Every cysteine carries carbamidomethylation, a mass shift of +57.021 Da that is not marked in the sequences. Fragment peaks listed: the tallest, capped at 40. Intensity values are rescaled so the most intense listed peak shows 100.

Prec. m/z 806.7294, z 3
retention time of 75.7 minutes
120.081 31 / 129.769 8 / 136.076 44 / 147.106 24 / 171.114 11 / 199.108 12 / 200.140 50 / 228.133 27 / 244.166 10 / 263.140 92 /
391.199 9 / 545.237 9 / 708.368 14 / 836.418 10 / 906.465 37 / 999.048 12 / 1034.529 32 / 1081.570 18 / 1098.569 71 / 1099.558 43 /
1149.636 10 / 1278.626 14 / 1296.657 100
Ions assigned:
263.140  y2 +PF
391.199  y3 +Q
1098.569  y9
1296.657  y11 +PT
228.133  b2 +NL
545.237  b5 +MDA
1278.626  y11-H2O
200.140  a2
171.114  int. AV
199.108  int. PT
708.368  int. PERPID
120.081  imm F
136.076  imm Y
Suggested sequence: NLMDAVDSYIPTPERPIDQPF
Chance of being right: 90%
PTMs: none
Elemental formula: C108H164N26O35S
Precursor error: +3.7 ppm
Intensity explained: 70%
Measured neutral mass: 2417.166 Da
Peptide ends: one end was not made by the enzyme

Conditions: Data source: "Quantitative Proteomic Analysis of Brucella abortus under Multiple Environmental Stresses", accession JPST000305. Biological source: Brucella abortus. Recorded for this sample: strain: 104-M; material: cells. Proteins were proteolysed with trypsin. Instrument: Q Exactive.